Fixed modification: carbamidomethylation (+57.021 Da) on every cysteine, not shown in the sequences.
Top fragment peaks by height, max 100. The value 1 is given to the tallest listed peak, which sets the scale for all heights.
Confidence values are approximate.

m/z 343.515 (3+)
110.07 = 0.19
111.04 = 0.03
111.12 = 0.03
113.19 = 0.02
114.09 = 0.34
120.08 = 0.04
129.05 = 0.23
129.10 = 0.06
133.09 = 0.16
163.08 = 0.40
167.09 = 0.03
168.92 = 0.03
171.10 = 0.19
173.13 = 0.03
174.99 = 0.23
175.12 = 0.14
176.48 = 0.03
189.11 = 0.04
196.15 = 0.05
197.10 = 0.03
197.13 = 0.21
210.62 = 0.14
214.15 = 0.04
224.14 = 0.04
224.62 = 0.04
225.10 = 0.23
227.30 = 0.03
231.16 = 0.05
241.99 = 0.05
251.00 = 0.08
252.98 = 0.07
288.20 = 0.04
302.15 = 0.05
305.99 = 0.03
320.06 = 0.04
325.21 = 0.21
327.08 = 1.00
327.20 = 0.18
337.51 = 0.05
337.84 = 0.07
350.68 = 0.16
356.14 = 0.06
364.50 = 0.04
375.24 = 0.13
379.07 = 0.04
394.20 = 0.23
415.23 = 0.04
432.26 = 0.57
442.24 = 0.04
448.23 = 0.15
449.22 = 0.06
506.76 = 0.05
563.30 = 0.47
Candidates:
* QLSHMGSIR (0.99)
Elemental formula: C42H73N15O13S
Backbone bonds with an ion: 7 of 8
Residues the ladder does not order: Q1-L2
Peak assignments: 432.26 (y4) | 563.30 (y5) | 394.20 (y7++) | 110.07 (imm. H) | 350.68 (y6++) | 448.23 (b4-H2O) | 175.12 (y1) | 375.24 (y3) | 449.22 (b4-NH3) | 356.14 (int SHM) | 337.51 (prec-H2O+++) | 224.62 (b4-H2O++) | 288.20 (y2) | 214.15 (a2) | 415.23 (y4-NH3) | 224.14 (b2-H2O)

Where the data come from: Species of origin: Homo sapiens. The protein sample was treated with trypsin for digestion. Fragmented by HCD.